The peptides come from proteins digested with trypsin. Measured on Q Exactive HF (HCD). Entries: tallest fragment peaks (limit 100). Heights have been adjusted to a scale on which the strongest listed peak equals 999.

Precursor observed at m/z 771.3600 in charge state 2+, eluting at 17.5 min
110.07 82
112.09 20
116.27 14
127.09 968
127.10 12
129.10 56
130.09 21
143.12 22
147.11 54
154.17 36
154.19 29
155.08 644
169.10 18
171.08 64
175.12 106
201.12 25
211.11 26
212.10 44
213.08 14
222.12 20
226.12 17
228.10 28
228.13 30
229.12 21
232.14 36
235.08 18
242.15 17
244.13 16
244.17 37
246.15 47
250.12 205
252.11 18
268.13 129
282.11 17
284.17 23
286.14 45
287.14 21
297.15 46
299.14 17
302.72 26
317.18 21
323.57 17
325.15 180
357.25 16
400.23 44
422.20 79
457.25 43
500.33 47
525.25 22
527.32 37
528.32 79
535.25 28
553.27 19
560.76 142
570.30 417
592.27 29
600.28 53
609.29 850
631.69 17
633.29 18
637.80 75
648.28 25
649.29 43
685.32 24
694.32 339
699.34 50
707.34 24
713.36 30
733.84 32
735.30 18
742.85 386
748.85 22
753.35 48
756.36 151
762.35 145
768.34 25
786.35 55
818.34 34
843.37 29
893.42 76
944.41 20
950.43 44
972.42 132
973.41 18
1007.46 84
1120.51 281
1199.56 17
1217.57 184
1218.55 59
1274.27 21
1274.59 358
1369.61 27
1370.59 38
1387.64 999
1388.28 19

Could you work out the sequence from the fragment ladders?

Neutral precursor mass: 1540.705 Da, from m/z 771.3600 at charge 2+.

y ions in order from the C-terminus, measured from water plus a proton (19.018):
y1 175.12: +156.10 = R
y2 232.14: +57.02 = G
y4 400.23: +168.09 = perhaps A + P (order unknown)
y5 457.25: +57.02 = G
y6 570.30: +113.05 = P(+15.99)
y7 699.34: +129.04 = E
y8 756.36: +57.02 = G
y9 893.42: +137.06 = H
y(n) 1007.46: +114.04 = a mass that would fit N, or G + G
y(n) 1120.51: +113.05 = P(+15.99)
y(n) 1217.57: +97.06 = P
y(n) 1274.59: +57.02 = G
y(n) 1387.64: +113.05 = P(+15.99)
From the last y ion to the whole peptide (MH+): 154.07 = perhaps G + P (order unknown)

b series from the N-terminal end, starting value H+ (1.007):
b2 155.08: +154.07 = perhaps G + P (order unknown)
b3 268.13: +113.05 = P(+15.99)
b4 325.15: +57.02 = G
b5 422.20: +97.05 = P
b6 535.25: +113.05 = P(+15.99)
b7 592.27: +57.02 = G
b8 649.29: +57.02 = G
b9 786.35: +137.06 = H
b(n) 972.42: +186.07 = perhaps W, or A + D, or E + G (order unknown)

Result: <gap 154.07>P(+15.99)GPP(+15.99)GGHGEP(+15.99)G<gap 168.09>GR, incomplete where a mass is shown.

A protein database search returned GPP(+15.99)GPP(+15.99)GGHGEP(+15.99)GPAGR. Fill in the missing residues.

154.07 = GP (calculated 154.074)
168.09 = PA (calculated 168.090)
The whole peptide comes to 1540.702 Da, against 1540.705 measured.

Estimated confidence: 0.90
Marked peaks: 175.12 y1 | 232.14 y2 | 400.23 y4 | 457.25 y5 | 570.30 y6 | 699.34 y7 | 756.36 y8 | 893.42 y9 | 1007.46 y11 | 1120.51 y12 | 560.76 y12(2+) | 1217.57 y13 | 609.29 y13(2+) | 1274.59 y14 | 637.80 y14(2+) | 1387.64 y15 | 694.32 y15(2+) | 742.85 y16(2+) | 155.08 b2 | 268.13 b3 | 325.15 b4 | 422.20 b5 | 535.25 b6 | 592.27 b7 | 649.29 b8 | 786.35 b9 | 972.42 b11 | 553.27 y6-17 | 1199.56 y13-18 | 600.28 y13-18(2+) | 1369.61 y15-18 | 685.32 y15-18(2+) | 733.84 y16-18(2+) | 250.12 b3-18 | 768.34 b9-18 | 127.09 a2 | 297.15 a4 | 762.35 precursor-18(2+) | 169.10 internal PA | 171.08 internal P(+15.99)G | 211.11 internal PP(+15.99) | 226.12 internal GPA | 228.10 internal P(+15.99)GG | 252.11 internal GGH | 110.07 Imm-H | 112.09 Imm-R-17